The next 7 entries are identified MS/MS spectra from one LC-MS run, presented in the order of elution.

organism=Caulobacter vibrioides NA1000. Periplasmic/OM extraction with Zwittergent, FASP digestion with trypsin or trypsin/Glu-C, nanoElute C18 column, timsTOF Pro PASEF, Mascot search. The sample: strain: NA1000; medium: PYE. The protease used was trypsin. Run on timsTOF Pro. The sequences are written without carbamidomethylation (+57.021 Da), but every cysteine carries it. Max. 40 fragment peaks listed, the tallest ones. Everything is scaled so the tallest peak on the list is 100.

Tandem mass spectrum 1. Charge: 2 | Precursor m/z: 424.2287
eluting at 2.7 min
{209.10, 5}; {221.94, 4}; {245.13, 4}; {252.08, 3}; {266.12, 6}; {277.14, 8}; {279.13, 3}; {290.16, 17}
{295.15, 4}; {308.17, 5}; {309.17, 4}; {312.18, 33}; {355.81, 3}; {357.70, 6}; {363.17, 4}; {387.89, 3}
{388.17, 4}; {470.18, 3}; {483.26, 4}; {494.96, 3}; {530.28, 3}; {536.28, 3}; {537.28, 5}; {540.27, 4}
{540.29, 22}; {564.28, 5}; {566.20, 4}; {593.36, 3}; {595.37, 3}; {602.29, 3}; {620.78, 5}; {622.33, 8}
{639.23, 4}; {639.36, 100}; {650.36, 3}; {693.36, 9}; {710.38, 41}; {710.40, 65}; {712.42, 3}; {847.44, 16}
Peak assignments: y2 +HR = 312.18; y4 +VE = 540.29; y5 +V = 639.36; y6 +A = 710.40; b2 +HA = 209.10; b3 +V = 308.17; b5 +VE = 536.28; y2-NH3 = 295.15; y5-NH3 = 622.33; y6-NH3 = 693.36; b3-H2O = 290.16; parent = 847.44
Suggested sequence: HAVVEHR, confident

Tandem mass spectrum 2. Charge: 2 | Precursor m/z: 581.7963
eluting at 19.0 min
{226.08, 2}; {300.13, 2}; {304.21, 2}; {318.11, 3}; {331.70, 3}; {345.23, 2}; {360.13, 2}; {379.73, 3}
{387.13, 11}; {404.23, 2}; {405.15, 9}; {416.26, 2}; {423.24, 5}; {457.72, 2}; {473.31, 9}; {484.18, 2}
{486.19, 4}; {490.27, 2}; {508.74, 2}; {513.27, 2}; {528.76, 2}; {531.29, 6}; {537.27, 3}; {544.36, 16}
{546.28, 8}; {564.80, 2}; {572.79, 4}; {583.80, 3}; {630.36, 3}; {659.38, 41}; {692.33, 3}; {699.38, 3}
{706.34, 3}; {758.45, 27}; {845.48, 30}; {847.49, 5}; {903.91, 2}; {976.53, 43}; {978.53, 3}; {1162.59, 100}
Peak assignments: y4 = 473.31; y5 +A = 544.36; y6 +D = 659.38; y7 +V = 758.45; y7++ = 379.73; y8 +S = 845.48; y8++ = 423.24; y9 +M = 976.53; y10++ +D = 546.28; b3 +ADM = 318.11; b4 +S = 405.15; b10++ = 508.74; y10-H2O++ = 537.27; b4-H2O = 387.13; parent-H2O++ = 572.79; parent = 1162.59
Suggested sequence: ADMSVDAGLRK, confident

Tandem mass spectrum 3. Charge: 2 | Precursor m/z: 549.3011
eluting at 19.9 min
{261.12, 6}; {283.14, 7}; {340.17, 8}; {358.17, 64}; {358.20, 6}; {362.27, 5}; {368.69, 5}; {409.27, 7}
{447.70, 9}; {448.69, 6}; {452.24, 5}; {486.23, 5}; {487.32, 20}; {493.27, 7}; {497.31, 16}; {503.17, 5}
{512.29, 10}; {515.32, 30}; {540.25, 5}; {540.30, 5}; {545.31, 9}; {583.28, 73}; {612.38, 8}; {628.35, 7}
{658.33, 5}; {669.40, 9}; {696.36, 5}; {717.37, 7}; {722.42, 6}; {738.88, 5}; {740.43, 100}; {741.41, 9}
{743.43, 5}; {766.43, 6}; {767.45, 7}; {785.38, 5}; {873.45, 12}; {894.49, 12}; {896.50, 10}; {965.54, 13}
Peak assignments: y4 = 261.12; y5 +P = 358.17; y7 +GA = 486.23; y8 +P = 583.28; y9 +L = 696.36; b5 = 515.32; b6 +P = 612.38; b7 +G = 669.40; b8 +A = 740.43; b10 +PG = 894.49; b11 +A = 965.54; b5-H2O = 497.31; b8-H2O = 722.42; a5 = 487.32; parent-H2O++ = 540.30
Suggested sequence: KTTALPGAPGAGG, confident

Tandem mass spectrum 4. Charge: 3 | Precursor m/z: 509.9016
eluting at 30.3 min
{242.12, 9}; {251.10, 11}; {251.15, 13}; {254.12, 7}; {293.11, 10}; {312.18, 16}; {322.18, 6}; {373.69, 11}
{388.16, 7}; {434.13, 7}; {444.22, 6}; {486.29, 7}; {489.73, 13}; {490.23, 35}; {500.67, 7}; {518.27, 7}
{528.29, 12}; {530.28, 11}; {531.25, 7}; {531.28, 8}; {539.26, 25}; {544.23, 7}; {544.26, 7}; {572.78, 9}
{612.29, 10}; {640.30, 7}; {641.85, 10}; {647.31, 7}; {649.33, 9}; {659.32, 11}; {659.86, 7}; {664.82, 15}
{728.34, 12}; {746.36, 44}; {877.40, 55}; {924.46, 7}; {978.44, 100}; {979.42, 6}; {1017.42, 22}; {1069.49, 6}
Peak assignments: y2 +HR = 312.18; y4 +AF = 530.28; y5 +E = 659.32; y6 +S = 746.36; y6++ = 373.69; y7 +M = 877.40; y8 +T = 978.44; y8++ = 489.73; y9++ +V = 539.26; y6-H2O = 728.34; y10-NH3++ = 612.29
Suggested sequence: AESYVTMSEAFHR, confident

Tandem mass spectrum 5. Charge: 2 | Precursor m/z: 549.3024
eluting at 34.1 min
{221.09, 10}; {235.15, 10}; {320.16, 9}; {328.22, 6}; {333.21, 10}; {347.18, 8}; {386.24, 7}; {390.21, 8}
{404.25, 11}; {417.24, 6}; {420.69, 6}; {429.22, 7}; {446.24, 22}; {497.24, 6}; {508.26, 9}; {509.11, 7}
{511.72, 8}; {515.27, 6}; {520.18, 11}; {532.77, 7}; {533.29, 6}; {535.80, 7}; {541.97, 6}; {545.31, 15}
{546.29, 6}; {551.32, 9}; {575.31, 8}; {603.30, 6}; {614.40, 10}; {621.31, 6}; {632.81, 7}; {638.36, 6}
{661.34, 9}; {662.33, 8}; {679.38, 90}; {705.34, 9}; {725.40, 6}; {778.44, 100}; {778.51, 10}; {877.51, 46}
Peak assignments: y3 +VSK = 333.21; y4 +A = 404.25; y5 +F = 551.32; y6 +Q = 679.38; y7 +V = 778.44; y8 +V = 877.51; b3 +GYV = 320.16; y4-H2O = 386.24; int(VQFA) = 446.24
Suggested sequence: GYVVQFAVSK, confident

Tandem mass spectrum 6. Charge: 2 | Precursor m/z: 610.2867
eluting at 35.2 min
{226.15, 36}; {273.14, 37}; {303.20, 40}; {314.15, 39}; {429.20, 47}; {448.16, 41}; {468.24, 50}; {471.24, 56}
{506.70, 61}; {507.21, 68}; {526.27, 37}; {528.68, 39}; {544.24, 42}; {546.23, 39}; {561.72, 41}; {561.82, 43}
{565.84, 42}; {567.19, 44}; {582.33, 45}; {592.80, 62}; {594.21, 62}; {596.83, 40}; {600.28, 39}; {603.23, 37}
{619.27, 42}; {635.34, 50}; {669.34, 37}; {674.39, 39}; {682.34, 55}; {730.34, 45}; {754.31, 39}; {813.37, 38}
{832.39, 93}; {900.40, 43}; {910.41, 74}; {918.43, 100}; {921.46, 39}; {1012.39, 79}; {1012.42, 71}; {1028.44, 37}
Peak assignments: y6 = 730.34; y8 +ST = 918.43; b9 = 910.41; y7-H2O = 813.37; y8-H2O = 900.40
Suggested sequence: GMLSTFDSAYK, fairly confident

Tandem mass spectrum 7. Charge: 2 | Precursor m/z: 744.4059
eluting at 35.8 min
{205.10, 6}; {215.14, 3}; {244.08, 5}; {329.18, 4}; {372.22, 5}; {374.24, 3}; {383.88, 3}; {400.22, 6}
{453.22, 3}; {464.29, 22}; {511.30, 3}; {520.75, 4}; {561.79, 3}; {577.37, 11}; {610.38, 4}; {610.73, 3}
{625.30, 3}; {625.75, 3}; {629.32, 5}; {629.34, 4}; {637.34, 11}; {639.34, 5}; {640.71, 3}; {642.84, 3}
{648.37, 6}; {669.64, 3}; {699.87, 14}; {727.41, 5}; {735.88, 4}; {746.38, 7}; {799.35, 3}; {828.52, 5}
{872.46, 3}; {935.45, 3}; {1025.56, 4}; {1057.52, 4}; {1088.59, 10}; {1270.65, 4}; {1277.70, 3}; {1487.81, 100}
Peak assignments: y4 = 464.29; y5 +L = 577.37; y9 = 1088.59; y11++ +NA = 637.34; b2 +TI = 215.14; b3 +N = 329.18; b4 +A = 400.22; b11 = 1270.65; a4 = 372.22; parent-NH3++ = 735.88; parent = 1487.81
Suggested sequence: TINACTHLLFVAK, confident